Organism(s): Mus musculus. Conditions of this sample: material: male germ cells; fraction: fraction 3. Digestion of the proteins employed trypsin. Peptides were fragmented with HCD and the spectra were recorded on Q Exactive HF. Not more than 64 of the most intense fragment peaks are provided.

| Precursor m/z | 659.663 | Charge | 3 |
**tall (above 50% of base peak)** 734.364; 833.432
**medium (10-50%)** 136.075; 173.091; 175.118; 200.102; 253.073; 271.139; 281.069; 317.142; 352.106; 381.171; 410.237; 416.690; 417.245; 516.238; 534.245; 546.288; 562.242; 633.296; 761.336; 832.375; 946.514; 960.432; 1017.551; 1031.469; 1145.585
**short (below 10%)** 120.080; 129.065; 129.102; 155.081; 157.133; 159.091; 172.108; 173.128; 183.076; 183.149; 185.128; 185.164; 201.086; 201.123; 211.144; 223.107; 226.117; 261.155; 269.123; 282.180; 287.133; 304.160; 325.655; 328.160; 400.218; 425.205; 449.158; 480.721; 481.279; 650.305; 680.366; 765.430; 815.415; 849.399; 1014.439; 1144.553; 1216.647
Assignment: C(pyrocam)HAPLAQAQALVTSELER, 0.75
Observed mass: 1975.967 Da
Fragment annotation: 157.133 -> int LA-CO | 172.108 -> int AQ-CO | 173.128 -> int VT-CO | 175.118 -> y1+ | 183.149 -> int PL-CO | 185.128 -> int LA | 200.102 -> int AQ | 201.123 -> int VT | 211.144 -> int PL | 253.073 -> a2+ | 271.139 -> int AQA | 281.069 -> b2+ | 282.180 -> int APL | 287.133 -> y2-NH3+ | 304.160 -> y2+ | 317.142 -> b6++ | 328.160 -> int QAQ | 352.106 -> b3+ | 381.171 -> b7++ | 400.218 -> y3-NH3+ | 410.237 -> int PLAQ | 416.690 -> b8++ | 417.245 -> y3+ | 449.158 -> b4+ | 480.721 -> b9++ | 516.238 -> b10++ | 534.245 -> a5+ | 546.288 -> y4+ | 562.242 -> b5+ | 734.364 -> y6+ | 761.336 -> b7+ | 815.415 -> y7-H2O+ | 832.375 -> b8+ | 833.432 -> y7+ | 946.514 -> y8+ | 960.432 -> b9+ | 1014.439 -> b10-NH3+ | 1017.551 -> y9+ | 1031.469 -> b10+ | 1144.553 -> b11+ | 1216.647 -> y11+